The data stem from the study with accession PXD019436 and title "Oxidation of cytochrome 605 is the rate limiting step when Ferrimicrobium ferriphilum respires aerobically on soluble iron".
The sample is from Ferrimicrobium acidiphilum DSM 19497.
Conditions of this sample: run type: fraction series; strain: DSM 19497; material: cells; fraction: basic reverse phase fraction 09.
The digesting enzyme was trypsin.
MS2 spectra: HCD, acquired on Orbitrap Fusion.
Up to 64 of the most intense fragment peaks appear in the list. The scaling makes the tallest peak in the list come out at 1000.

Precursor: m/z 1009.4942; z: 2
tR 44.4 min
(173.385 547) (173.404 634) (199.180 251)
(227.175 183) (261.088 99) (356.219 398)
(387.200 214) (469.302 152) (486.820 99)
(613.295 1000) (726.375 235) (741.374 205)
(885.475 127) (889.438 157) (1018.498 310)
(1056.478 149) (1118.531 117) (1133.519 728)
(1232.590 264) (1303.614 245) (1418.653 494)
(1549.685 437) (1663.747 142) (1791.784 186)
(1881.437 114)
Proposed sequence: IIELMDAVDEYIPEPDR
Certainty: almost certain
Mods: none
Calculated mass: 2016.9714 Da
Mass error: +1.2 ppm
Share of listed intensity explained: 72%
Bonds covered: 12 of 16
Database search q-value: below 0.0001
Species: Ferrimicrobium acidiphilum
Residues the ladder does not order: P13-E14, P15-R17
What each peak is:
(173.385 547)[?] (173.404 634)[?] (199.180 251)[a2]
(227.175 183)[b2] (261.088 99)[?] (356.219 398)[b3]
(387.200 214)[y3] (469.302 152)[b4] (486.820 99)[?]
(613.295 1000)[y5] (726.375 235)[y6] (741.374 205)[?]
(885.475 127)[b8] (889.438 157)[y7] (1018.498 310)[y8]
(1056.478 149)[?] (1118.531 117)[?] (1133.519 728)[y9]
(1232.590 264)[y10] (1303.614 245)[y11] (1418.653 494)[y12]
(1549.685 437)[y13] (1663.747 142)[?] (1791.784 186)[y15]
(1881.437 114)[?]